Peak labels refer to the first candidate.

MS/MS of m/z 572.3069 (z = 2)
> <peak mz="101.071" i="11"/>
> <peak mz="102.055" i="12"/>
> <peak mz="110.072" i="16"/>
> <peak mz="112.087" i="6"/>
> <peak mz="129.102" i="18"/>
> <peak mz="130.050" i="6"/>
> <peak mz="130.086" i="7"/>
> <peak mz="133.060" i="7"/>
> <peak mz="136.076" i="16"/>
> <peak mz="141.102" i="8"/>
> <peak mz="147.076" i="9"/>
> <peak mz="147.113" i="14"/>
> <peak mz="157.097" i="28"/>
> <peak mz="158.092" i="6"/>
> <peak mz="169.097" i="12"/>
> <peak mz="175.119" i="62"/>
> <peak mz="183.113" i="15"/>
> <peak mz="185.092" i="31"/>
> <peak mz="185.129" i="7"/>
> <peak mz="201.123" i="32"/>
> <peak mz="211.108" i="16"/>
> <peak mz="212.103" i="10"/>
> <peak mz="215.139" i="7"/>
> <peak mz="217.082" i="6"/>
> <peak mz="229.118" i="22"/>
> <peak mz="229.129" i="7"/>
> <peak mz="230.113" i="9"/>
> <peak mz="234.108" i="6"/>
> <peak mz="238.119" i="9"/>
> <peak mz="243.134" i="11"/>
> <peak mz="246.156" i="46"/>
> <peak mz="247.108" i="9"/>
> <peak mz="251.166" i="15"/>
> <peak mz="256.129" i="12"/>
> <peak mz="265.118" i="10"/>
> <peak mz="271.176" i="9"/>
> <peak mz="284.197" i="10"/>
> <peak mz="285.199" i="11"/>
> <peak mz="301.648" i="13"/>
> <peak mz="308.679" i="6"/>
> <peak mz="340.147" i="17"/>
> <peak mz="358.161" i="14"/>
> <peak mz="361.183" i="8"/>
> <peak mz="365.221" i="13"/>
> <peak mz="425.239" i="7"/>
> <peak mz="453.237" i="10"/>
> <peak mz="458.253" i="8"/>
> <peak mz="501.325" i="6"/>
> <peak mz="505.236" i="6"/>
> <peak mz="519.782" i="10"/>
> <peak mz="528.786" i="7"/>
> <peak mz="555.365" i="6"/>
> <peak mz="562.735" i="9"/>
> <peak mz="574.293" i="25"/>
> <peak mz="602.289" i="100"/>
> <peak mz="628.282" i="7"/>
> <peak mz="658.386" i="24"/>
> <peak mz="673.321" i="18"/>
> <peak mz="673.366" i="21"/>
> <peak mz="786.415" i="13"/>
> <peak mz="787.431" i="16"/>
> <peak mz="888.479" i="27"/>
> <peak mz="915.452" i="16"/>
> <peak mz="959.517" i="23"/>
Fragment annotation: imm(E) 102.055; y1-H2O 129.102; y1-NH3 130.086; y1 147.113; a2 157.097; b2 185.092; b3-H2O 238.119; b3 256.129; y10-H2O 2+ 519.782; y10 2+ 528.786; y6 658.386; y7 787.431; y8 888.479; y9 959.517
Possible sequences:
- SPATEGNLNLK - 99%
Error: +5.3 ppm | Explained intensity: 24% | Backbone bonds with an ion: 6 of 10 | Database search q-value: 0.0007 | Protein: dTDP-4-amino-4,6-dideoxyglucose formyltransferase (Rv3404c, P9WKZ3) | Protein's organism: Mycobacterium tuberculosis | Order not fixed by the main ion series: G6-L10

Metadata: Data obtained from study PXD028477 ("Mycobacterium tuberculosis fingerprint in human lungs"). Species listed for the study: Homo sapiens and Mycobacterium tuberculosis H37Rv. Experimental condition: material: exhaled breath condensate; extract: total protein, trypsin digest. Proteins were subjected to digestion with trypsin. Which instrument? Q Exactive HF-X.